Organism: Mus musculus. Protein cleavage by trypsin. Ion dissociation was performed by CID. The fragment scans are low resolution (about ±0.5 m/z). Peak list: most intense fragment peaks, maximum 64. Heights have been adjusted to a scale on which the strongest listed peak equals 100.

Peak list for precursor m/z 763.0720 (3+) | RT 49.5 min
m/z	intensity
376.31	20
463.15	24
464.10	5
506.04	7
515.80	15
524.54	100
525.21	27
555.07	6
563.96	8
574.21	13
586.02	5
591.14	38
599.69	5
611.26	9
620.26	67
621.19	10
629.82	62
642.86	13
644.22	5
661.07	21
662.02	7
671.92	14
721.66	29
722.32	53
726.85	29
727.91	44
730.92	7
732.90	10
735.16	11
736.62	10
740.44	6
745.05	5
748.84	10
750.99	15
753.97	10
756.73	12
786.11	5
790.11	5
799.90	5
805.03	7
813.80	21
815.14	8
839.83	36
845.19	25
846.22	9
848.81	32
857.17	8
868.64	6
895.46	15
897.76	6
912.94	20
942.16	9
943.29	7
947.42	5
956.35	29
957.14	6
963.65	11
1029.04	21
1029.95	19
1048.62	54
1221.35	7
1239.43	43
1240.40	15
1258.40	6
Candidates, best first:
1. (tmt)-DSAASPSPSPLPC(cam)TVQSK(tmt) (confidence 99%)
Theoretical neutral mass: 2286.1931 Da | Matched intensity: 65% | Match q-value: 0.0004 | From protein: Bridge-like lipid transfer protein family member 1 (Bltp1, A2AAE1) | Residues: 3918-3935 | Observed mass: 2286.194 Da | Residues whose order the peaks leave open: D1-A4, P6-S7, P12-C13, T14-V15
Fragment annotation:
376.31: y1
463.15: y2
464.10: y2 M+1
506.04: b9-H2O++
524.54: y7++
563.96: b10++
574.21: b4 or y3-NH3
591.14: y3
611.26: b11-H2O++
620.26: b11++
629.82: y9++
661.07: b5
662.02: b5 M+1
722.32: y11++
748.84: b13++
813.80: y13++
839.83: b15-H2O++
845.19: b7
846.22: b7 M+1
848.81: b15++
857.17: y14++
912.94: b16++
942.16: b8
947.42: b17-H2O++
956.35: b17++
1048.62: y7
1221.35: b11-H2O
1239.43: b11
1240.40: b11 M+1
1258.40: y9